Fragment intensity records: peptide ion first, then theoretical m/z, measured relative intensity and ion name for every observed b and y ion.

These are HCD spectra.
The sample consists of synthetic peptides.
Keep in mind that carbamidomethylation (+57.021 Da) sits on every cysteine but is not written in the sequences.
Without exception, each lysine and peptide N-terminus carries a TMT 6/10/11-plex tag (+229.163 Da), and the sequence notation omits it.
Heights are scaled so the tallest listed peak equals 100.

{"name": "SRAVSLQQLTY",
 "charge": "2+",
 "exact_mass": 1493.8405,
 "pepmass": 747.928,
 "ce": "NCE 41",
 "mzs": [182.081, 283.129, 317.202, 365.724, 422.266, 473.303, 486.295, 544.340, 550.325, 606.867, 643.409, 657.391, 730.441, 843.525, 971.584, 1099.642],
 "intensities": [22, 18, 3, 17, 16, 9, 100, 5, 72, 5, 7, 1, 15, 26, 47, 15],
 "annotation": ["y1", "y2", "b1", "b5 2+", "b6 2+", "b2", "b7 2+", "b3", "b8 2+", "b9 2+", "b4", "b10 2+", "b5", "b6", "b7", "b8"]}

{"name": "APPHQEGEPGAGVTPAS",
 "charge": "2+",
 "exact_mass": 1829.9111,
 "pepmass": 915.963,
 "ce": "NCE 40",
 "mzs": [106.050, 177.087, 274.140, 301.207, 375.187, 398.260, 474.256, 495.313, 538.272, 586.799, 615.309, 632.372, 650.828, 679.339, 728.873, 756.389, 760.430, 889.473, 946.494, 1075.537, 1229.611, 1300.648, 1357.670],
 "intensities": [1, 7, 68, 45, 21, 23, 10, 3, 100, 13, 20, 47, 12, 15, 1, 4, 16, 12, 8, 33, 3, 2, 3],
 "annotation": ["y1", "y2", "y3", "b1", "y4", "b2", "y5", "b3", "b8 2+", "b9 2+", "b10 2+", "b4", "b11 2+", "b12 2+", "b13 2+", "y9", "b5", "b6", "b7", "b8", "b10", "b11", "b12"]}

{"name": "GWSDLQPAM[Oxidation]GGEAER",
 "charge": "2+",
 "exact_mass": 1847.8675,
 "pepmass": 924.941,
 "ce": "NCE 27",
 "mzs": [175.119, 375.199, 473.271, 675.330, 788.414, 916.473, 933.409, 1174.552],
 "intensities": [29, 29, 14, 86, 14, 100, 29, 14],
 "annotation": ["y1", "y3", "b2", "b4", "b5", "b6", "y9", "y11"]}

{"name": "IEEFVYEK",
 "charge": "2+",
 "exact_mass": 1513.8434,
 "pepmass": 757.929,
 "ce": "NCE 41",
 "mzs": [343.254, 376.276, 472.297, 505.318, 601.339, 668.382, 748.408, 767.450, 847.476, 914.518, 1010.540, 1043.561, 1139.582, 1172.604],
 "intensities": [57, 58, 62, 32, 100, 48, 81, 17, 37, 12, 10, 6, 6, 8],
 "annotation": ["b1", "y1", "b2", "y2", "b3", "y3", "b4", "y4", "b5", "y5", "b6", "y6", "b7", "y7"]}

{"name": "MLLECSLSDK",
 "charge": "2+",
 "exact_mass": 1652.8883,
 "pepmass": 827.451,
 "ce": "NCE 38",
 "mzs": [361.211, 376.276, 474.295, 491.303, 578.335, 587.379, 691.419, 716.421, 778.451, 876.452, 938.481, 963.484, 1067.524, 1076.568, 1163.600, 1180.608, 1278.627, 1293.692],
 "intensities": [98, 100, 72, 14, 24, 32, 8, 26, 10, 10, 12, 10, 10, 4, 3, 8, 8, 7],
 "annotation": ["b1", "y1", "b2", "y2", "y3", "b3", "y4", "b4", "y5", "b5", "y6", "b6", "y7", "b7", "b8", "y8", "b9", "y9"]}

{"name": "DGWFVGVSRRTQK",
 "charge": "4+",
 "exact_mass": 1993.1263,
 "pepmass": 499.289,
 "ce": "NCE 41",
 "mzs": [306.533, 345.197, 376.276, 381.245, 387.574, 402.219, 420.596, 459.296, 469.619, 502.812, 504.334, 540.293, 550.653, 552.346, 580.857, 588.298, 605.382, 630.391, 703.925, 735.366, 891.456],
 "intensities": [2, 22, 40, 6, 5, 32, 6, 3, 5, 5, 9, 5, 43, 5, 35, 100, 15, 18, 11, 57, 6],
 "annotation": ["y5 3+", "b1", "y1", "y4 2+", "y8 3+", "b2", "y9 3+", "y5 2+", "y10 3+", "y6 2+", "y2", "b12 3+", "y12 3+", "y7 2+", "y8 2+", "b3", "y3", "y9 2+", "y10 2+", "b4", "b6"]}

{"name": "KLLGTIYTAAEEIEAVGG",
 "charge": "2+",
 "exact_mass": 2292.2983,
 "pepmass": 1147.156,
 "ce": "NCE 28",
 "mzs": [232.129, 432.209, 545.293, 587.428, 700.512, 710.452, 745.971, 810.492, 813.596, 875.014, 931.556, 971.665, 996.077, 1031.595, 1081.130, 1084.749, 1109.640, 1247.813, 1348.860, 1419.898, 1490.935, 1619.977],
 "intensities": [1, 1, 1, 2, 1, 5, 10, 18, 2, 65, 44, 1, 83, 100, 37, 4, 9, 3, 2, 2, 2, 1],
 "annotation": ["y3", "y5", "y6", "b1", "b2", "b9 2+", "b10 2+", "b11 2+", "b3", "b12 2+", "b13 2+", "b5", "b14 2+", "b15 2+", "b16 2+", "b6", "b17 2+", "b7", "b8", "b9", "b10", "b11"]}

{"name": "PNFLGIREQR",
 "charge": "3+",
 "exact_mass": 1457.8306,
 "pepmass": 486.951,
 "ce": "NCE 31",
 "mzs": [175.119, 303.178, 441.266, 514.316, 578.837, 588.334, 642.867, 758.440],
 "intensities": [80, 100, 60, 20, 100, 80, 40, 20],
 "annotation": ["y1", "y2", "b2", "b7 2+", "b8 2+", "b3", "b9 2+", "b5"]}

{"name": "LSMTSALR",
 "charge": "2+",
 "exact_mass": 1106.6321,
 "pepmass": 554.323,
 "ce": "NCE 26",
 "mzs": [175.119, 288.203, 343.254, 430.286, 446.272, 547.320, 561.327, 662.374, 678.360, 749.406, 765.392, 820.444, 933.528],
 "intensities": [100, 11, 47, 10, 4, 14, 9, 11, 9, 21, 64, 92, 71],
 "annotation": ["y1", "y2", "b1", "b2", "y4", "y5", "b3", "b4", "y6", "b5", "y7", "b6", "b7"]}